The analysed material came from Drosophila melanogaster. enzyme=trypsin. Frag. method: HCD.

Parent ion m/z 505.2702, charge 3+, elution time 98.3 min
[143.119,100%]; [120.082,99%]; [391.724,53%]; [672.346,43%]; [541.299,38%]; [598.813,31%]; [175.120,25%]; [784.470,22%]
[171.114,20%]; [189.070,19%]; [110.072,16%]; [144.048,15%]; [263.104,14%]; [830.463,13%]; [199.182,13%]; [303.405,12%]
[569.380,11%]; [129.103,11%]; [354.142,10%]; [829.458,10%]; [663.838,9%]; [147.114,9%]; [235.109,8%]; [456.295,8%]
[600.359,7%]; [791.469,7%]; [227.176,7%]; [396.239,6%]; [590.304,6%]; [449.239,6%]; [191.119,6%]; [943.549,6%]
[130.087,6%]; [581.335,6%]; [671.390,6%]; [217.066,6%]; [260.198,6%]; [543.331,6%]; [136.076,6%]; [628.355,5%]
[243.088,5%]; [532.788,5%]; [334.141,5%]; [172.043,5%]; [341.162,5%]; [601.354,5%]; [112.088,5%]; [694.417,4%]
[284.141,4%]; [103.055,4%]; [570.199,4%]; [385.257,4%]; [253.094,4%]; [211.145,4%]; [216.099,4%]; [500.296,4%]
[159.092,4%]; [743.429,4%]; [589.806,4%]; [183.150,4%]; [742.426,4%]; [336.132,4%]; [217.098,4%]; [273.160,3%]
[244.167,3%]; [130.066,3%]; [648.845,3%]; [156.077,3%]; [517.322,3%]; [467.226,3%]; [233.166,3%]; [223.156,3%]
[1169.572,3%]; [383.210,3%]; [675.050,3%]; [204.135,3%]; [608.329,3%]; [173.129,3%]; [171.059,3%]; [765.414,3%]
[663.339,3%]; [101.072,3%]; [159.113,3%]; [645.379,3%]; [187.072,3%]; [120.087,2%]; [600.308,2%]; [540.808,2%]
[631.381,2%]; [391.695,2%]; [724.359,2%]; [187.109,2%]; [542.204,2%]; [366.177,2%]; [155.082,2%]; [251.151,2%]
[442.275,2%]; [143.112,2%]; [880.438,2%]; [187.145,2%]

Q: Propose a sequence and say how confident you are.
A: GLFDALDHQSVRR (confident)

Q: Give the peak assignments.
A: y1+ 175.12, y4+ 517.32, y5+ 645.38, y6++ 391.72, y7++ 449.24, y9++ 541.30, y10++ 598.81, y11++ 672.35, b2+ 171.11, y4-NH3+ 500.30, y5-NH3+ 628.36, y6-NH3+ 765.41, y6-NH3++ 383.21, y7-NH3+ 880.44, y9-NH3++ 532.79, y10-H2O++ 589.81, y10-NH3++ 590.30, y11-H2O++ 663.34, y11-NH3++ 663.84, a2+ 143.12, internal-SV-CO 159.11, internal-DA 187.07, internal-SV 187.11, internal-QS 216.10, internal-FD-CO 235.11, internal-DH 253.09, internal-FD 263.10, internal-FDA 334.14, internal-LDH 366.18, imm(Q) 101.07, imm(H) 110.07, imm(R-NH3) 112.09, imm(F) 120.08